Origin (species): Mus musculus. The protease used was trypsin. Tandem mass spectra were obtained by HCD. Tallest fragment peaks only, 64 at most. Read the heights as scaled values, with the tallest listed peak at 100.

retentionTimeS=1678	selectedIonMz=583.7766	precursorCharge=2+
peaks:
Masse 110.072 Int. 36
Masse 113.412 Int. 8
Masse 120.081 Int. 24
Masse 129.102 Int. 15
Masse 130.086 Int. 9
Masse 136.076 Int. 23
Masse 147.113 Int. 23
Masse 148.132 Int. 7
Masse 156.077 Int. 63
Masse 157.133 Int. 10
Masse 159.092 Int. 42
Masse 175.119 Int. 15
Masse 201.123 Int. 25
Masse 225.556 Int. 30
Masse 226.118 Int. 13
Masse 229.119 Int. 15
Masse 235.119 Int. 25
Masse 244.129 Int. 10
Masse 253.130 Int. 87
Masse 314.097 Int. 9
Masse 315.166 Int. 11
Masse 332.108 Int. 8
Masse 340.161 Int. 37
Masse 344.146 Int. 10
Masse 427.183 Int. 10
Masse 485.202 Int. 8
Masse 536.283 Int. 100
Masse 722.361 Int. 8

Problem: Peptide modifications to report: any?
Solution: Nope.

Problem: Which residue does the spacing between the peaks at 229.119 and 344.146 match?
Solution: Here the gap is 115.027, a match for aspartate (D) with its residue mass of 115.027.

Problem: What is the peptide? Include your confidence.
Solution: LDDTWPVSPH (0.99)

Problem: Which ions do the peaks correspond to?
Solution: 110.072 is Imm-H | 156.077 is y1 | 159.092 is Imm-W | 201.123 is a2 | 229.119 is b2 | 235.119 is y2-H2O | 253.130 is y2 | 314.097 is internal DDT-H2O | 332.108 is internal DDT | 340.161 is y3 | 344.146 is b3 | 427.183 is b4-H2O | 536.283 is y5 | 722.361 is y6

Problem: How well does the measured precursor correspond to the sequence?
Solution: The expected m/z is 583.7775, making the error -1.5 ppm.